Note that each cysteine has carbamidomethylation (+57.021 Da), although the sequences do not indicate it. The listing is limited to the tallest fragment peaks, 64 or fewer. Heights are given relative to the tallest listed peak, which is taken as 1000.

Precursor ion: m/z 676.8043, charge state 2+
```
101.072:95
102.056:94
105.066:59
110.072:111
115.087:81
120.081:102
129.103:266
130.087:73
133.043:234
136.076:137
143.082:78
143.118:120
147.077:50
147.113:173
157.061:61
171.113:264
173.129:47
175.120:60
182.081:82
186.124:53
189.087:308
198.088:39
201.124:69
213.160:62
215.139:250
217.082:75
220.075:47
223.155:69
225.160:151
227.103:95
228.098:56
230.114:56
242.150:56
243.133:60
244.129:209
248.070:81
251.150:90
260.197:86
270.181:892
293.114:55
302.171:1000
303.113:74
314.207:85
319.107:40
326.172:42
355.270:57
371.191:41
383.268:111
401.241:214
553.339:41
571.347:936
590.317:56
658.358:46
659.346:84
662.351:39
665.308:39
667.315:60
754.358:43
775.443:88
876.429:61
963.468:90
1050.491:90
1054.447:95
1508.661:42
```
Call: AACSSGDTDEVLK - 90%
Modified residues: only the fixed ones
Elemental formula: C53H89N15O24S
Calculated mass: 1351.5926 Da
Error: +1.1 ppm
Matched intensity: 16%
Cleavages seen: 6 of 12
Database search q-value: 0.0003
Species: Mus musculus
Termini: one end was not made by the enzyme
Stretches of unproven order: G6-V11
Fragment ions: 147.113 y1; 260.197 y2; 876.429 y8; 963.468 y9; 1050.491 y10; 143.082 b2; 303.113 b3; 129.103 y1-H2O; 130.087 y1-NH3; 115.087 a2; 102.056 Imm-E; 133.043 Imm-C(cam)

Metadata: The biological source of the sample is Mus musculus. The sample: strain: NOD; material: pancreatic islets. The protein sample was treated with trypsin for digestion. Instrument | timsTOF. These are deconvoluted peaks, so an ion of higher charge, the precursor included, can appear at its 1+ m/z.